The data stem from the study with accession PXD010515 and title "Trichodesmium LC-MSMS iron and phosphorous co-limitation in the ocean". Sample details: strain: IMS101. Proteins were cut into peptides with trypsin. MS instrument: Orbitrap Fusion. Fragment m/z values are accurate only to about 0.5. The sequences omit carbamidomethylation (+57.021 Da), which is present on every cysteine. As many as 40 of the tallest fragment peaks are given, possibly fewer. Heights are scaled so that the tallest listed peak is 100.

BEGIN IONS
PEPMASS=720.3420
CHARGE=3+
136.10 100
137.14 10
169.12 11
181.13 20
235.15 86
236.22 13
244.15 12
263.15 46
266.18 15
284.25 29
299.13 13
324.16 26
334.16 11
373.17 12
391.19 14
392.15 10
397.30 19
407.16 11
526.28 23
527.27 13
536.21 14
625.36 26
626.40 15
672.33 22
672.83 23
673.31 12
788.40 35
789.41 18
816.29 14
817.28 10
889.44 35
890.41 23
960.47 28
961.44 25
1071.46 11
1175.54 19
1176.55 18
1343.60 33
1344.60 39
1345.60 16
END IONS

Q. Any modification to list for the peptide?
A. No.

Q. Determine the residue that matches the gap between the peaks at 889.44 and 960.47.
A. Observed 71.03, residue mass 71.04, matched to alanine (A).

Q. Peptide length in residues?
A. A total of 18 residues.

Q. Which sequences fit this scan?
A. VYYCTEPASQATYVELHK (secure, 99%)

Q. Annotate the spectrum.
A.
136.10: Y immonium
235.15: a2+
263.15: b2+
266.18: y2-H2O+
284.25: y2+
397.30: y3+
526.28: y4+
625.36: y5+
672.83: y12++
788.40: y6+
789.41: y6+ iso1
816.29: b6+
889.44: y7+
890.41: y7+ iso1
960.47: y8+
1071.46: b9+
1175.54: y10+
1343.60: y12+

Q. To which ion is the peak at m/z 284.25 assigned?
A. m/z 284.25 is assigned as y2+, that is, the last 2 residues (HK), charge 1+.